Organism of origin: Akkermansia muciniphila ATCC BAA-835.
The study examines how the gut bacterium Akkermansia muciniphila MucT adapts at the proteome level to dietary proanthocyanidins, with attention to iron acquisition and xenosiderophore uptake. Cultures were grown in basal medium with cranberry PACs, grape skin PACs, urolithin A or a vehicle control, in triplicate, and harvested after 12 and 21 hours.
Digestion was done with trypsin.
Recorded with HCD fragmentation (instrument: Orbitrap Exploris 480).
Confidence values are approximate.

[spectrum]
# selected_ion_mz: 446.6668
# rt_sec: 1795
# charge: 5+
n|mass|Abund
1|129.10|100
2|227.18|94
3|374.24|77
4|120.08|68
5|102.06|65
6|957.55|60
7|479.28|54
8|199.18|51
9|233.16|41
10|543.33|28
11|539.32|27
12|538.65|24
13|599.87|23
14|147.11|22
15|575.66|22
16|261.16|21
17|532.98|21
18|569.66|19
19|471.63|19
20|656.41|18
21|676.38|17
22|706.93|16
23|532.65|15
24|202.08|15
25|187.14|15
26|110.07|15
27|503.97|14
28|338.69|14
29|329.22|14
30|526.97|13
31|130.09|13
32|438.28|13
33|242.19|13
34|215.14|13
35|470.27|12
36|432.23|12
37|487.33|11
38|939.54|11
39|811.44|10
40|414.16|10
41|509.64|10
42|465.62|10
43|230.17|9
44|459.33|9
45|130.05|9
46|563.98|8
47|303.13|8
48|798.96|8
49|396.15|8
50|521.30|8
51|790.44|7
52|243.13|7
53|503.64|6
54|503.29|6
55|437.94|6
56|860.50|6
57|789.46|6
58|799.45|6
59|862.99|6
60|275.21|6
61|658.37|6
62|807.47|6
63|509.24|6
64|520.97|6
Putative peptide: ILFLESNTLLKPAIHTYKK 99%
Explained intensity: 78%
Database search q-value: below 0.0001
Precursor neutral mass: 2228.298 Da
Order taken from the database: T16-Y17
Peak labels:
* 147.11 = y1+
* 275.21 = y2+
* 539.32 = y4+
* 676.38 = y5+
* 338.69 = y5++
* 789.46 = y6+
* 860.50 = y7+
* 957.55 = y8+
* 479.28 = y8++
* 543.33 = y9++
* 599.87 = y10++
* 656.41 = y11++
* 437.94 = y11+++
* 706.93 = y12++
* 471.63 = y12+++
* 509.64 = y13+++
* 807.47 = y14++
* 538.65 = y14+++
* 227.18 = b2+
* 374.24 = b3+
* 487.33 = b4+
* 129.10 = y1-H2O+
* 130.09 = y1-NH3+
* 521.30 = y4-H2O+
* 261.16 = y4-H2O++
* 658.37 = y5-H2O+
* 939.54 = y8-H2O+
* 470.27 = y8-H2O++
* 798.96 = y14-NH3++
* 862.99 = y15-H2O++
* 199.18 = a2+
* 459.33 = a4+
* 187.14 = internal-TL-CO
* 202.08 = internal-SN
* 215.14 = internal-TL
* 242.19 = internal-LK
* 243.13 = internal-LE
* 303.13 = internal-SNT
* 503.29 = internal-LFLE
* 102.06 = imm(E)
* 110.07 = imm(H)
* 120.08 = imm(F)